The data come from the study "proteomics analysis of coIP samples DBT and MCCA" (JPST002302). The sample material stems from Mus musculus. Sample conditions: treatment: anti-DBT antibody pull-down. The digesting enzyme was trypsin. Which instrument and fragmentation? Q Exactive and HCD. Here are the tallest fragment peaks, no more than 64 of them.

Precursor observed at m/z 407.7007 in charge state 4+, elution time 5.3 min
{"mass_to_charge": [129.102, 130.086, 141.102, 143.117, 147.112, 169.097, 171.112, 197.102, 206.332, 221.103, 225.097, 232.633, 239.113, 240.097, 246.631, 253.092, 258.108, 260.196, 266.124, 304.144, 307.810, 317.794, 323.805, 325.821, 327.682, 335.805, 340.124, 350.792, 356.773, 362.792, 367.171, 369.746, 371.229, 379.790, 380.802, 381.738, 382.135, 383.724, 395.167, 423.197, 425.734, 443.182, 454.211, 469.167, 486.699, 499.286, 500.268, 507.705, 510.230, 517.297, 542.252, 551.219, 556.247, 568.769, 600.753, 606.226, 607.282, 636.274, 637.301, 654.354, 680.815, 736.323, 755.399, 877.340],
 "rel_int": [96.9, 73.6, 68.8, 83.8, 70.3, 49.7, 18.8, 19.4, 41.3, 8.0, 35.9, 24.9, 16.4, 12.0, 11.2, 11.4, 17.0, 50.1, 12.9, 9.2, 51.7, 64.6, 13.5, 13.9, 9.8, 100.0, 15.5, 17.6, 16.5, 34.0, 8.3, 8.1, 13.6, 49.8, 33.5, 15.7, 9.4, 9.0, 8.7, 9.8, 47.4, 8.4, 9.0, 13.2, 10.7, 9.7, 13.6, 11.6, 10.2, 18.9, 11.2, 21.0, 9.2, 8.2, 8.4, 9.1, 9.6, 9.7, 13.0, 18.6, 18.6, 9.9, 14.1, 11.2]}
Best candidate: PAVSHDEHTHQEIK
Estimated probability: 99%
Formula: C69H106N22O24; Theoretical neutral mass: 1626.7750 Da; Share of listed intensity explained: 42%; Cleavages seen: 11 of 13; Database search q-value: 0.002; Protein: Lipoamide acyltransferase component of branched-chain alpha-keto acid dehydrogenase complex, mitochondrial (Dbt, P53395); Taxon: Mus musculus; Observed mass: 1626.774 Da; Residues whose order the peaks leave open: P1-A2, Q11-E12
Marked peaks:
147.112	y1+ +K
260.196	y2+ +I
517.297	y4+ +QE
654.354	y5+ +H
327.682	y5++
755.399	y6+ +T
568.769	y9++ +DEH
637.301	y10++ +H
680.815	y11++ +S
454.211	y11+++
169.097	b2+ +PA
246.631	b5++ +VSH
607.282	b6+ +D
304.144	b6++
736.323	b7+ +E
556.247	b10++ +HTH
129.102	y1-H2O+
130.086	y1-NH3+
371.229	y3-H2O+
499.286	y4-H2O+
500.268	y4-NH3+
141.102	a2+
340.124	internal SHD
367.171	internal THQ
382.135	internal HDE
395.167	internal HQE
469.167	internal SHDE